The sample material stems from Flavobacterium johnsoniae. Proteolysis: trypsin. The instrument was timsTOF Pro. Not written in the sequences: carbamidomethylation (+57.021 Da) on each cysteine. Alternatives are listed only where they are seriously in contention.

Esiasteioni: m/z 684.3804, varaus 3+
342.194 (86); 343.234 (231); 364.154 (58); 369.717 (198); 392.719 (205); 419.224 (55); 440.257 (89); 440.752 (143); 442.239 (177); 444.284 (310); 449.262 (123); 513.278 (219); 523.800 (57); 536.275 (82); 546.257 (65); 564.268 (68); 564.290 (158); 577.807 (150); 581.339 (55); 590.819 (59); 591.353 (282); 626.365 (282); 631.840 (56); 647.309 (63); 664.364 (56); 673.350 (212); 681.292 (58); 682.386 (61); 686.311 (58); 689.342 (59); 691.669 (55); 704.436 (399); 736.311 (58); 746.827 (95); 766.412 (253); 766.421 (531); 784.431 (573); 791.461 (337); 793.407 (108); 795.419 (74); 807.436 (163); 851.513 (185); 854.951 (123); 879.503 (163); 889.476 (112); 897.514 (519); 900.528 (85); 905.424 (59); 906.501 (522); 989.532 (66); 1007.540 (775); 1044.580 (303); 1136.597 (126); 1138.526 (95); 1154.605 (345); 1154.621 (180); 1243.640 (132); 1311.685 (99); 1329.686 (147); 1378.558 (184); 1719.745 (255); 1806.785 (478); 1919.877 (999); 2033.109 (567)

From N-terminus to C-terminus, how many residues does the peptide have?
19 residues in total.

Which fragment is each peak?
y9 1007.540
b8 784.431
b8-H2O 766.421
y8 906.501
b9 897.514
y6 704.436
y10 1154.605
y7 791.461
y4 444.284
b10 1044.580
y5 591.353
b6 626.365
y3 343.234
b5 513.278
b8++ 392.719
b4 442.239
b9-H2O 879.503
y10++ 577.807
b13-H2O 1329.686
b9-NH3++ 440.752
b12-NH3 1243.640
y10-H2O 1136.597
b9++ 449.262
b16++ 854.951
y8-NH3 889.476
b9-H2O++ 440.257
b7++ 342.194
b15-H2O++ 795.419
y9-H2O 989.532

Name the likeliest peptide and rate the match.
KQNAAIGTIFTDSIFTPVK (near certain)